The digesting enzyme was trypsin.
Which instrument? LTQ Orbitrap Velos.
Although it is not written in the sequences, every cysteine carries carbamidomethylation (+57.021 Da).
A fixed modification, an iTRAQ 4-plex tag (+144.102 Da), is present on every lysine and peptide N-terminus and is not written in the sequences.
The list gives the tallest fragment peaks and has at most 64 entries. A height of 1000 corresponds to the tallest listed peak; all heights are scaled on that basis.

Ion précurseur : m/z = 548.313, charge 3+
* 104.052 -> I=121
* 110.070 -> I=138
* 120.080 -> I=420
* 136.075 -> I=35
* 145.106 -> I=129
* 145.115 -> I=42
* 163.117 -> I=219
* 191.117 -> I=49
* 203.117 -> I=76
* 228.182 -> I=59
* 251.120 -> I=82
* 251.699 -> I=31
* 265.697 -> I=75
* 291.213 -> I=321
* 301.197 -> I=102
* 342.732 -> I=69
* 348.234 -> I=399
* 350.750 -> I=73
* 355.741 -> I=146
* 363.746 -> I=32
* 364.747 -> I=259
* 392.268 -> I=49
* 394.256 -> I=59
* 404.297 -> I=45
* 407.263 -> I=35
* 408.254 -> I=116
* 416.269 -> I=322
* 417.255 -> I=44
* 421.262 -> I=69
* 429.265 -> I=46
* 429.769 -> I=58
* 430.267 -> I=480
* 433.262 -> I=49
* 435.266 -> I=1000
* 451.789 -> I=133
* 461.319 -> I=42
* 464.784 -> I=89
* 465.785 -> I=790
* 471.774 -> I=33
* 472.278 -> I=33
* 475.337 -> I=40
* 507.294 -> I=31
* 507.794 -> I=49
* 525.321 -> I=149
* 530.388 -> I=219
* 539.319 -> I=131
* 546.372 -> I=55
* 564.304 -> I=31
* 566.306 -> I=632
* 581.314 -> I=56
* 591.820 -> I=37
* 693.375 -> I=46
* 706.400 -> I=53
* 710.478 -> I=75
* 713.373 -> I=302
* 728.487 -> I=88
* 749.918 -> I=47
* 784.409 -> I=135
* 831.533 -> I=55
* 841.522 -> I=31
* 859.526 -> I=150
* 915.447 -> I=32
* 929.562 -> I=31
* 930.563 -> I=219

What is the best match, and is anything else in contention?
- LKPTMAFMSGK 99%

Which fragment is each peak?
| m/z | ion |
|---|---|
| 291.21 | y1 |
| 348.23 | y2 |
| 435.27 | y3 |
| 566.31 | y4 |
| 713.37 | y5 |
| 784.41 | y6 |
| 915.45 | y7 |
| 693.38 | y10++ |
| 530.39 | b2 |
| 265.70 | b2++ |
| 728.49 | b4 |
| 364.75 | b4++ |
| 859.53 | b5 |
| 430.27 | b5++ |
| 930.56 | b6 |
| 465.79 | b6++ |
| 539.32 | b7++ |
| 417.26 | y3-H2O |
| 710.48 | b4-H2O |
| 355.74 | b4-H2O++ |
| 841.52 | b5-H2O |
| 421.26 | b5-H2O++ |
| 831.53 | a5 |
| 104.05 | immonium M |
| 120.08 | immonium F |
| 145.11 | cleaved tag |

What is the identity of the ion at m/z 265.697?
The peak at m/z 265.697 comes from b2++, that is, the first 2 residues (LK), charge 2+.

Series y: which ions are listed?
y1, y2, y3, y4, y5, y6, y7 and y10.

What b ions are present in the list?
b2, b4, b5, b6 and b7.